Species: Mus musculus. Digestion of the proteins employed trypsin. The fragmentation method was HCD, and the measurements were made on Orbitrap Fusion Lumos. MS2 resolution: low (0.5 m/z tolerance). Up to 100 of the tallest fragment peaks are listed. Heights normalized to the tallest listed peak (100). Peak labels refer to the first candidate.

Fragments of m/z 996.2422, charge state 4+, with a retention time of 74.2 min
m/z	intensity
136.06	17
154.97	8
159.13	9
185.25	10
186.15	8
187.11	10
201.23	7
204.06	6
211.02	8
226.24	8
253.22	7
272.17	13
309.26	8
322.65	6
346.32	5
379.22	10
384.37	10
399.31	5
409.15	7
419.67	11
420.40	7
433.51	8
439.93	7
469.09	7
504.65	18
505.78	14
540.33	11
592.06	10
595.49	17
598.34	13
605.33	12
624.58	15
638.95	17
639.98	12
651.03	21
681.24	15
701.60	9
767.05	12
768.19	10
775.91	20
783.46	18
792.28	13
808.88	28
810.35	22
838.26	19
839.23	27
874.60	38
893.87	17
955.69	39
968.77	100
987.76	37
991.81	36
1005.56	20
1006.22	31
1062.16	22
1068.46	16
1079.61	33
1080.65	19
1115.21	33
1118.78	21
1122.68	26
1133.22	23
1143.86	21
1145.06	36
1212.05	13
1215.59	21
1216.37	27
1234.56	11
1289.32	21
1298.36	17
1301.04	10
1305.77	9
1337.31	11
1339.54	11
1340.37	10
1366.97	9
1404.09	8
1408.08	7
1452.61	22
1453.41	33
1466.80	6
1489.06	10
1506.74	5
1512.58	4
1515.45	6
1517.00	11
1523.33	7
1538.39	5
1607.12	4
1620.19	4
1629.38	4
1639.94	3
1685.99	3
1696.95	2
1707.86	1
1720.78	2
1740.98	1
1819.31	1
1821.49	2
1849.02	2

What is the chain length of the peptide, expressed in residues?
40 amino acid residues.

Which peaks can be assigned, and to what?
- immonium Y, 136.06
- y(3)++, 201.23
- y(2)+, 272.17
- b(4)+, 379.22
- b(7)++, 384.37
- b(8)++, 419.67
- b(10)++, 504.65
- b(11)++, 540.33
- y(12)++, 595.49
- b(8)+, 838.26
- y(17)++, 839.23
- y(18)++, 874.60
- y(29)+++, 968.77
- p-H2O++++, 991.81
- y(20)++, 1005.56
- y(21)++, 1062.16
- b(11)+, 1079.61
- b(11)+ isotope, 1080.65
- b(34)+++, 1115.21
- y(22)++, 1143.86
- b(23)-H2O++ or b(23)-NH3++, 1145.06
- y(24)++ or b(13)-H2O+, 1215.59
- y(25)++, 1289.32
- y(26)++ or b(27)++, 1339.54
- y(28)++, 1404.09
- y(29)++, 1452.61
- b(31)++, 1517.00
- b(17)+, 1639.94
- b(18)+, 1696.95

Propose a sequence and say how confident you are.
1) LHGAPQYALGAPGATFSGYLVYADADADAPARGPAAPEPR [confident, 99%]

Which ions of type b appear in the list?
b4, b7, b8, b10, b11, b17, b18, b31 and b34.

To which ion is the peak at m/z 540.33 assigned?
You are looking at b(11)++ at m/z 540.33, which corresponds to the first 11 residues (LHGAPQYALGA), charge 2+.

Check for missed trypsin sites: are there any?
1 left uncut: after R32.